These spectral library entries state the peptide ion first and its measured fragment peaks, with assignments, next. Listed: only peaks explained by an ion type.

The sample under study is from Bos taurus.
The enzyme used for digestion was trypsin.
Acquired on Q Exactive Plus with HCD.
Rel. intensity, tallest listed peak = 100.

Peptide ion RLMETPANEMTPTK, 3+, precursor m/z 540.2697
631.324[100] [b5]
345.213[73] [y3]
530.276[59] [b4]
613.313[43] [b5-H2O]
820.386[37] [y7]
446.261[26] [y4]
799.413[22] [b7]
603.330[21] [a5]
577.302[21] [y5]
401.232[19] [b3]
706.345[18] [y6]
494.742[16] [y9(2+)]
891.422[16] [y8]
771.417[15] [a7]
283.140[15] [PAN internal]
147.113[15] [y1]
141.102[13] [PA-CO internal]
199.108[13] [TP internal]
169.097[12] [PA internal]
248.161[12] [y2]
502.279[11] [a4]
129.102[11] [y1-H2O]
988.473[11] [y9]
486.229[10] [y9-NH3(2+)]
559.293[9] [y5-H2O]
244.092[9] [NE internal]
327.202[9] [y3-H2O]
874.400[7] [y8-NH3]
130.086[7] [y1-NH3]
913.459[7] [b8]
971.453[7] [y9-NH3]
688.332[7] [y6-H2O]
803.365[7] [y7-NH3]
270.193[7] [b2]
428.252[6] [y4-H2O]
171.113[6] [TP-CO internal]
ID confidence: 99%

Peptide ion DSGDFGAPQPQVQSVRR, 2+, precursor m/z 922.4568
735.403[100] [y13(2+)]
864.943[73] [y16(2+)]
913.947[20] [precursor-NH3(2+)]
175.119[16] [y1]
1177.643[15] [y10-NH3]
597.839[15] [y10(2+)]
952.531[12] [y8-NH3]
913.452[10] [precursor-H2O(2+)]
650.244[8] [b7]
226.118[8] [PQ internal]
589.329[5] [y10-NH3(2+)]
661.871[5] [y12(2+)]
1669.782[5] [b16]
633.356[4] [y11(2+)]
969.558[4] [y8]
1194.675[4] [y10]
579.204[4] [b6]
727.396[4] [y13-NH3(2+)+i]
485.284[4] [y8(2+)]
821.428[3] [y15(2+)]
632.233[3] [b7-H2O]
375.113[3] [b4]
628.352[3] [y5-NH3]
726.891[2] [y13-NH3(2+)]
855.938[2] [y16-H2O(2+)]
500.295[2] [y4-NH3]
875.355[2] [b9]
792.921[2] [y14(2+)]
1305.695[2] [y12-NH3]
561.195[2] [b6-H2O]
783.911[2] [y14-H2O(2+)]
ID confidence: 99%

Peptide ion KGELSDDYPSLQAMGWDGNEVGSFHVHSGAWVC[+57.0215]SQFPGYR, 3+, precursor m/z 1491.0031
745.336[100] [b7]
1289.597[76] [y23(2+)]
908.399[73] [b8]
492.257[66] [y4]
1485.333[61] [precursor-NH3(3+)]
1651.747[57] [y14]
630.310[54] [b6]
1782.303[50] [y32(2+)]
1514.685[42] [y13]
1570.193[40] [y28(2+)+i]
1893.835[37] [b17]
1863.831[36] [y33(2+)]
1468.656[27] [y26(2+)]
1014.444[26] [y8]
1427.656[26] [y12]
639.323[21] [y5]
1205.567[20] [b11]
1090.000[20] [y19(2+)]
1750.820[20] [y15]
175.119[19] [y1]
1333.627[19] [b12]
428.250[19] [b4]
1569.698[19] [y28(2+)]
1299.595[19] [y10]
944.440[17] [y16(2+)]
1347.107[16] [y24(2+)]
1113.513[16] [y9]
1139.530[15] [y20(2+)]
890.387[14] [b8-H2O]
1404.669[14] [b13]
1921.339[13] [y34(2+)]
1625.214[13] [y29-NH3(2+)]
727.326[12] [b7-H2O]
ID confidence: 99%

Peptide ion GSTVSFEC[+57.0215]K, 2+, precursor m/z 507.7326
670.287[100] [y5]
307.143[60] [y2]
228.098[48] [b3-H2O]
769.358[31] [y6]
129.103[29] [y1-H2O]
583.253[22] [y4]
147.113[21] [y1]
436.185[19] [y3]
418.175[17] [y3-H2O]
ID confidence: 99%

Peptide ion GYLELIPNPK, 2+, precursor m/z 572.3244
455.261[100] [y4]
193.097[66] [a2]
244.165[49] [y2]
221.092[39] [b2]
136.076[34] [immonium Y]
243.134[28] [LE internal]
681.430[27] [y6]
810.471[25] [y7]
568.345[21] [y5]
212.103[17] [PN internal]
215.139[15] [LE-CO internal]
334.176[13] [b3]
923.552[10] [y8]
356.216[9] [LEL internal]
226.154[7] [y2-H2O]
438.235[7] [y4-NH3]
358.209[6] [y3]
463.216[6] [b4]
792.465[5] [y7-H2O]
249.159[4] [YL-CO internal]
129.102[4] [y1-H2O]
147.113[3] [y1]
341.182[3] [y3-NH3]
435.222[3] [a4]
325.185[3] [IPN internal]
199.180[2] [LI-CO internal]
277.155[2] [YL internal]
576.302[1] [b5]
184.108[1] [PN-CO internal]
445.207[1] [b4-H2O]
548.307[1] [a5]
227.177[1] [LI internal]
ID confidence: 99%